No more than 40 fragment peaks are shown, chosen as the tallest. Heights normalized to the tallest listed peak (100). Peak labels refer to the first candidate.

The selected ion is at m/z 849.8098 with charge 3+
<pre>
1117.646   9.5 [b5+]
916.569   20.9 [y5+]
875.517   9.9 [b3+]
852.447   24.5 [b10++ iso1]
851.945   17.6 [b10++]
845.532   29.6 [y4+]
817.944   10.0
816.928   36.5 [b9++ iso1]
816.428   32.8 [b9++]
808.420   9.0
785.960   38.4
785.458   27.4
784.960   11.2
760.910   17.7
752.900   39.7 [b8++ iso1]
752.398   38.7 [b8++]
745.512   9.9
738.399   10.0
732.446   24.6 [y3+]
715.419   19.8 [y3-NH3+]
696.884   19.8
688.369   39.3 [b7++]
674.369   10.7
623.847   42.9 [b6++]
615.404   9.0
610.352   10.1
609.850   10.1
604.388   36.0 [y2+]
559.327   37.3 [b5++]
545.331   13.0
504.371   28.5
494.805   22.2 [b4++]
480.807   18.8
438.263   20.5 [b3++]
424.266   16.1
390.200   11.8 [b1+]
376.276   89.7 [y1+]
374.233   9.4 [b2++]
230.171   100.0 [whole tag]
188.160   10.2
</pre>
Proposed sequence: [TMT6plex]-C[Carbamidomethyl]K[TMT6plex]QLEEEQQALQK[Succinyl]K[TMT6plex]
P(correct): 0.90
Monoisotopic mass: 2546.3983 Da | Mass error: +3.6 ppm | Share of listed intensity explained: 72% | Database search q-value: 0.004 | Source protein: Tropomyosin beta chain (Tpm2, P58774) | Protein positions: 36-49 | Neutral mass: 2546.408 Da

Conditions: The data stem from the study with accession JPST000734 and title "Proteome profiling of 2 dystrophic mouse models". The sample was sourced from Mus musculus. Sample conditions: strain: C57BL/6 background; material: tibialis anterior muscle; health: mixed: healthy and Duchenne muscular dystrophy models; time: 80 weeks of age; multiplexed genotypes: wild type, mdx, mdx52 (3 mice each); fraction: IEF fraction 57. The proteins were cleaved with trypsin. Instrument: Q Exactive; fragmentation: HCD.